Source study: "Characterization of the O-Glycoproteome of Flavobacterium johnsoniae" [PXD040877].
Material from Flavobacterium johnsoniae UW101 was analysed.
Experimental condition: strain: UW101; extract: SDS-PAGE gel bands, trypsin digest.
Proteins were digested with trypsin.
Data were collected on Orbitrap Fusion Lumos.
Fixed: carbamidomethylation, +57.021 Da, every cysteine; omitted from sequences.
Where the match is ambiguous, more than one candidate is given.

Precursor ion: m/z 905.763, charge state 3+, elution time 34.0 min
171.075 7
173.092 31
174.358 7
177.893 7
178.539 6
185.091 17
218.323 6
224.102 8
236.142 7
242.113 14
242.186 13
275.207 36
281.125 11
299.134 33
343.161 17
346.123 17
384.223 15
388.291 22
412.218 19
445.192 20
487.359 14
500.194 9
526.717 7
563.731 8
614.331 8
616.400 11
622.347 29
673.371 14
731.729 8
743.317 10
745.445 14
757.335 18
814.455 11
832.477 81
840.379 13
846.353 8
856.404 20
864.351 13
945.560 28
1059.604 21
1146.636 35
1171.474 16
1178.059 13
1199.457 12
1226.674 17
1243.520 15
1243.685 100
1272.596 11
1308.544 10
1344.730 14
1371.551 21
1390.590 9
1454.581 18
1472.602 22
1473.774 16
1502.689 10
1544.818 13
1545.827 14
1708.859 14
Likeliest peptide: ATSTM[Oxidation]EFSHYAETPSNISEEVIKK, probability 99%
Modifications: oxidation on M5
Backbone bonds with an ion: 15 of 23
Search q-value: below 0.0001
Organism: Flavobacterium johnsoniae
Order taken from the database: A1-T2, S3-T4, M5-Y10
Annotation:
b2	173.09
PS internal	185.09
b3-H2O	242.11
IK internal	242.19
y2	275.21
PSN-H2O internal	281.13
PSN internal	299.13
b4-H2O	343.16
SEE internal	346.12
y3	388.29
PSNI internal	412.22
SEEV internal	445.19
y4	487.36
y5	616.40
y11++	622.35
y6	745.45
y7	832.48
y8	945.56
y9	1059.60
y10	1146.64
b10	1171.47
y20++	1178.06
y11	1243.69
y12	1344.73
b12	1371.55
b13-H2O	1454.58
b13	1472.60
y13	1473.77
y14	1544.82
y14 M+1	1545.83